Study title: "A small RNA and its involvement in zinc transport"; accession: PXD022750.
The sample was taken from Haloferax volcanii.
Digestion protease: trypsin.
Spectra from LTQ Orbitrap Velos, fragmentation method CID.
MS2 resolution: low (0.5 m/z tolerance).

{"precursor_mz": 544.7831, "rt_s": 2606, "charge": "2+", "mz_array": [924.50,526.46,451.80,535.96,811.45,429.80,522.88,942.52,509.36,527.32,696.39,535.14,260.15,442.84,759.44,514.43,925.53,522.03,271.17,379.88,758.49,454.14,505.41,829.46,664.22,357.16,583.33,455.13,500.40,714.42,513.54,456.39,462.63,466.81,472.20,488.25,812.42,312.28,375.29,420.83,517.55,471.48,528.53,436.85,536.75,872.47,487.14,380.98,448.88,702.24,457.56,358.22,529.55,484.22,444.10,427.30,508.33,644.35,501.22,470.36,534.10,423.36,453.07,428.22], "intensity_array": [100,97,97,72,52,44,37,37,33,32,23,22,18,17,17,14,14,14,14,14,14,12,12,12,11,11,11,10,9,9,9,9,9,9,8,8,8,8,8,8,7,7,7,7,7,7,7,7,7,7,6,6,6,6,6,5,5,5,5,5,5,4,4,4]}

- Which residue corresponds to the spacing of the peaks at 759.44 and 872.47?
  The step is 113.03; leucine or isoleucine (L/I) has residue mass 113.08 and matches it.

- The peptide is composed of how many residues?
  The peptide is 9 residues long.

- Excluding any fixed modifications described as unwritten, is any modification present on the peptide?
  Negative.

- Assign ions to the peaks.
  260.15 [y2]; 312.28 [b3-18]; 357.16 [y3-18]; 375.29 [y3]; 427.30 [b4-18]; 436.85 [y7^2]; 470.36 [y4-18]; 488.25 [y4]; 535.96 [prec-18^2]; 583.33 [b5-18]; 644.35 [y5]; 696.39 [b6-18]; 714.42 [b6]; 759.44 [y6]; 811.45 [b7-18]; 829.46 [b7]; 872.47 [y7]; 924.50 [b8-18]; 942.52 [b8]

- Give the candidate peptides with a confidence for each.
  - ESIDRLDLQ (very high)

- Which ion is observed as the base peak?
  m/z 924.50 corresponds to b8-18, i.e. the first 8 residues (ESIDRLDL), charge 1+ after loss of water.

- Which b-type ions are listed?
  b6, b7 and b8.

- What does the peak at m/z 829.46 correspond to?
  At m/z 829.46 the ion is b7, which denotes the first 7 residues (ESIDRLD), charge 1+.

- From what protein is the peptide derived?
  L-lactate dehydrogenase (JK351_05490, A0A8T5CVU0), residues 312 to 320.